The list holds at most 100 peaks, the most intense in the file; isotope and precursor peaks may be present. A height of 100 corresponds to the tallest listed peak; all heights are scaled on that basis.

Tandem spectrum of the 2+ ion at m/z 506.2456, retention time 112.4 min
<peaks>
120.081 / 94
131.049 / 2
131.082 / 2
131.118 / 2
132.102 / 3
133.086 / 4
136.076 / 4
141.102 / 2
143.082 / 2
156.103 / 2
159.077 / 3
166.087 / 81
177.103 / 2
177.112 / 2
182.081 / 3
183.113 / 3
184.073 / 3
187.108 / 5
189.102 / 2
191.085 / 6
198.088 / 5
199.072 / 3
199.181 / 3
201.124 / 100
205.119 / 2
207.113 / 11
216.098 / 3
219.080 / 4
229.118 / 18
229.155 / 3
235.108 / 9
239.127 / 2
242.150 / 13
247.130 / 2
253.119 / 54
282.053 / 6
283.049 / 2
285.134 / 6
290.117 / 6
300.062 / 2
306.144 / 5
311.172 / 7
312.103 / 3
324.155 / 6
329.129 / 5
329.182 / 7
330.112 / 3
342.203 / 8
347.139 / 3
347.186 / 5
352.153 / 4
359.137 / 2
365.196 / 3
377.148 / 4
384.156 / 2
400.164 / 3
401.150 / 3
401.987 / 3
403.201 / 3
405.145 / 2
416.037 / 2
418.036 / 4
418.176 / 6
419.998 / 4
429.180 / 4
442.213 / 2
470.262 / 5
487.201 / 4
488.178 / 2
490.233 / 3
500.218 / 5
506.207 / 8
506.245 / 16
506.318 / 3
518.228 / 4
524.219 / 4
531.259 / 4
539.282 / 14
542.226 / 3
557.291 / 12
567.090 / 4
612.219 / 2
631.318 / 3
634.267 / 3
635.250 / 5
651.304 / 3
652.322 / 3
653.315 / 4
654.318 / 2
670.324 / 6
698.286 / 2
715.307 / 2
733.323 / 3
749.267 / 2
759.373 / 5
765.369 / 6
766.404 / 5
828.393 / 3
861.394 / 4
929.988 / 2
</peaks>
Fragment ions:
* 201.124 = a2
* 120.081 = imm(F)
* 166.087 = y1
* 253.119 = y2
* 229.118 = b2
* 506.245 = p++
* 539.282 = b5-H2O
* 242.150 = internal-IQ
* 557.291 = b5
* 235.108 = y2-H2O
* 342.203 = b3
* 311.172 = internal-IQS-H2O
* 329.182 = internal-IQS
* 290.117 = internal-SMA
* 191.085 = internal-SM-CO
* 418.176 = internal-QSMA
* 670.324 = b6-H2O
* 324.155 = y3
* 759.373 = b7
* 306.144 = y3-H2O
* 198.088 = internal-QS-H2O
* 470.262 = b4
* 329.129 = internal-QSM-H2O
* 524.219 = y5-H2O
* 219.080 = internal-SM
* 377.148 = internal-SMAS
* 216.098 = internal-QS
* 347.139 = internal-QSM
* 159.077 = internal-AS
* 828.393 = b8-H2O
* 542.226 = y5
* 131.082 = internal-AS-CO
Leading candidate: DIIQSMASF
Match confidence: 99%
Theoretical neutral mass: 1010.4743 Da
Precursor error: +2.3 ppm
Matched intensity: 69%
Cleavages seen: 7 of 8
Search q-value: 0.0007
From protein: BBSome complex member BBS2 (BBS2, Q9BXC9)
Organism: Homo sapiens

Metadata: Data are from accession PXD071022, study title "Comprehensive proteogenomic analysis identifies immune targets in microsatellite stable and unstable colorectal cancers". Sample from Homo sapiens. Which protease was used? None; the peptides were measured undigested. The instrument in this experiment was Orbitrap Ascend.